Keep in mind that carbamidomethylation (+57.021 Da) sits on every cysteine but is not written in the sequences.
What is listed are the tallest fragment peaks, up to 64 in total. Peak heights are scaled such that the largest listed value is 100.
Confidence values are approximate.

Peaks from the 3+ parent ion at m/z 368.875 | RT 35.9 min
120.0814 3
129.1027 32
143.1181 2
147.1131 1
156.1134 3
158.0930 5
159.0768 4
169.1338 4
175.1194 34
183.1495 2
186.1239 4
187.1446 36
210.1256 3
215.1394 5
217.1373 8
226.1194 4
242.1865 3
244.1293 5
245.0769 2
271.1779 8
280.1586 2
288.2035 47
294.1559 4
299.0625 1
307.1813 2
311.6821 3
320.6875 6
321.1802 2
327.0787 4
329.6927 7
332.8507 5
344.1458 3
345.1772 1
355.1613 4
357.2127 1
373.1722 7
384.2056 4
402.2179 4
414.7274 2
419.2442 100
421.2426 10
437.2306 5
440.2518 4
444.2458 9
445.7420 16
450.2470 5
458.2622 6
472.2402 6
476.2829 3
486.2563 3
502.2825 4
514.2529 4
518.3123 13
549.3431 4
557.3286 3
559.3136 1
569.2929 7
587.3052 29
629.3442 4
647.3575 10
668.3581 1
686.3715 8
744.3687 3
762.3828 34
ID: TLKDEVMLR (prob. 0.99)
Modified residues: none | Theoretical neutral mass: 1103.6009 Da | Explained intensity: 74% | Source protein: Ankyrin repeat and SOCS box protein 14 (ASB14, A6NK59) | Residues: 430-438 | Neutral mass: 1103.603 Da | Stretches of unproven order: none
Matched peaks: 158.0930: y1-17, 175.1194: y1, 187.1446: a2, 210.1256: y3^2, 215.1394: b2, 242.1865: internal-LK, 244.1293: internal-KD, 245.0769: internal-DE, 271.1779: y2-17, 288.2035: y2, 294.1559: b5^2, 344.1458: internal-DEV, 355.1613: internal-KDE-18, 357.2127: internal-LKD, 373.1722: internal-KDE, 402.2179: y3-17, 419.2442: y3, 437.2306: y7-17^2, 440.2518: b4-18, 445.7420: y7^2, 458.2622: b4, 472.2402: internal-KDEV, 486.2563: internal-LKDE, 502.2825: y8^2, 518.3123: y4, 559.3136: a5, 569.2929: b5-18, 587.3052: b5, 629.3442: y5-18, 647.3575: y5, 668.3581: b6-18, 686.3715: b6, 744.3687: y6-18, 762.3828: y6

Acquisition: Organism(s): Homo sapiens. Fragmentation = HCD.